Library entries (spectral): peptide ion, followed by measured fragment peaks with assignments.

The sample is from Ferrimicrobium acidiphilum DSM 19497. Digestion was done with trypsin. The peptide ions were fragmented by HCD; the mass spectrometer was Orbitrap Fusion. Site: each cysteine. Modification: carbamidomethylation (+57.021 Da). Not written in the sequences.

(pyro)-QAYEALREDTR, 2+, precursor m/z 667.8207
136.076 3 Y immonium
158.093 1 y1-NH3
173.403 4
175.120 2 y1
259.141 2 y2-NH3
276.167 73 y2
293.113 1 internal YE
346.140 1 b3
359.027 2
400.667 1
405.389 1
430.733 4 y7 2+
475.184 3 b4
520.236 1 y4
546.223 3 b5
585.304 2
645.812 1
658.816 2 precursor-H2O 2+
659.311 5 b6
772.398 3 y6-NH3
815.404 1 b7
843.433 5 y7-NH3
972.481 1 y8-NH3
987.490 5
1041.475 1 b9-H2O
1059.477 100 b9
1160.522 2 b10
1178.532 2
How sure: very high, 99%

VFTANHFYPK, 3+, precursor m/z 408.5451
120.081 100 F immonium
129.102 12 y1-H2O
130.086 6 y1-NH3
142.303 7
145.097 16 internal TA-CO
147.113 11 y1
148.535 7
173.092 14 internal TA
173.386 37
173.405 30
176.107 15
177.197 8
181.728 7
219.149 54 a2
221.128 16
226.155 13 y2-H2O
231.112 11
244.166 75 y2
247.143 17 b2
403.205 11 y6 2+
424.197 12 internal TANH
438.721 26 y7 2+
489.249 54 y8 2+
543.271 11
553.778 14 y9-H2O 2+
554.292 14 y4
562.235 13
562.784 27 y9 2+
563.278 24
571.267 21
633.281 10
691.364 13 y5
706.328 10
718.332 9
734.330 28
735.325 14
805.405 31 y6
809.493 10
876.441 26 y7
877.457 12
How sure: very high, 99%

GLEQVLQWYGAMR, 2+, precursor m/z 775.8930
143.118 7 a2
171.112 5 b2
173.407 9
175.119 5 y1
240.097 4 internal EQ-H2O
258.108 10 internal EQ
300.155 5 b3
306.159 4 y2
317.184 5
339.167 6 internal EQV-H2O
353.219 3
357.175 4 internal EQV
377.191 4 y3
381.210 5
428.215 12 b4
434.218 21 y4
482.261 6
499.289 8 a5
509.275 4 b5-H2O
510.257 5 b5-NH3
527.284 15 b5
597.283 24 y5
617.320 5
640.372 8 b6
752.883 3
767.380 4 precursor-NH3 2+
783.363 48 y6
848.447 4
894.387 5 y7-NH3
911.419 56 y7
936.505 4 b8-H2O
946.239 4
954.498 6 b8
989.456 4
1007.487 5 y8-NH3
1024.505 100 y8
1123.572 37 y9
1144.603 4
1251.627 15 y10
1380.703 3
How sure: very high, 99%

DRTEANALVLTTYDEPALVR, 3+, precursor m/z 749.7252
167.534 4
173.382 22
175.119 7 y1
208.356 5
379.675 16 b7 2+
436.217 24 b8 2+
485.752 35 b9 2+
494.263 13
522.769 6
555.364 34 y5
583.816 10 b11-H2O 2+
625.334 13
634.335 17 b12-H2O 2+
684.407 28 y6
685.397 8
687.310 7 b6
737.721 15
740.890 5
743.726 18 precursor-H2O 3+
758.345 47 b7
799.434 64 y7
871.429 69 b8
942.503 9 a9
962.495 67 y8
970.499 100 b9
1044.538 25
1063.546 51 y9
1083.588 32 b10
1128.581 11
1164.592 53 y10
1184.628 8 b11
1204.545 13
1259.677 8 y11-H2O
1267.673 8 b12-H2O
1277.679 25 y11
1376.703 9
How sure: very high, 99%

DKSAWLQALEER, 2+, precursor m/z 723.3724
129.102 25
157.096 15
175.119 24 y1
197.130 19
214.119 41
215.139 17
218.151 16
226.119 30 b2-H2O
287.149 19
304.162 19 y2
331.165 21 b3
332.476 16
388.465 16
426.179 29
468.725 24
545.314 52
555.216 24
557.234 16
560.282 19
588.805 22
617.320 32 y5
714.312 86
740.322 21
743.335 52
745.390 42 y6
759.447 40
839.396 18
858.471 77 y7
874.380 43
936.450 48
1003.425 60
1044.549 89 y8
1114.462 31
1115.577 43 y9
1131.489 76
1132.460 22
1133.607 33
1176.622 20
1177.604 22
1202.622 100 y10
How sure: very high, 99%